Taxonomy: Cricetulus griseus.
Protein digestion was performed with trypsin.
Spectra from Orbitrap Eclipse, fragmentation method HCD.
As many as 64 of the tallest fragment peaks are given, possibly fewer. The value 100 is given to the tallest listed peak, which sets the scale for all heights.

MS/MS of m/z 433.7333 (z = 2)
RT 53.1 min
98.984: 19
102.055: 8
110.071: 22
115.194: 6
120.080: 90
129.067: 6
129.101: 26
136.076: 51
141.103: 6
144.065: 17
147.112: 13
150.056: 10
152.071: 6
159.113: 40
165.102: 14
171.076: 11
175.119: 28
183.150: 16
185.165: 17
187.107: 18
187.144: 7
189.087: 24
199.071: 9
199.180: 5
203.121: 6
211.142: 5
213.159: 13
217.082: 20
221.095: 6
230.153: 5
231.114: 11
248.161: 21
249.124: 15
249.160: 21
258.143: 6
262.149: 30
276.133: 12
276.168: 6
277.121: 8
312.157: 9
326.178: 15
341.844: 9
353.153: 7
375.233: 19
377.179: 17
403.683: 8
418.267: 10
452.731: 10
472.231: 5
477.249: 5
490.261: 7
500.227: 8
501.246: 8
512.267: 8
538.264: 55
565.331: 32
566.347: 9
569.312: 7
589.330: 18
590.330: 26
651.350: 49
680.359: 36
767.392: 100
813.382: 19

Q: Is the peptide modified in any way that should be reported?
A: Modifications to report: none.

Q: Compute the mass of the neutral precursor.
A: 865.452 Da, which is the difference m/z − 1.00728 multiplied by 2.

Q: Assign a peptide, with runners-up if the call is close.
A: VSDFGLTK
Confidence: 99%

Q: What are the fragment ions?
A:
  120.080 Imm-F
  129.101 y1-H2O
  147.112 y1
  159.113 a2
  187.107 b2
  230.153 y2-H2O
  248.161 y2
  418.267 y4
  565.331 y5
  680.359 y6
  767.392 y7

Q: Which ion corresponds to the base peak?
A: The peak at m/z 767.392 is assigned to y7, which represents the last 7 residues (SDFGLTK), charge 1+.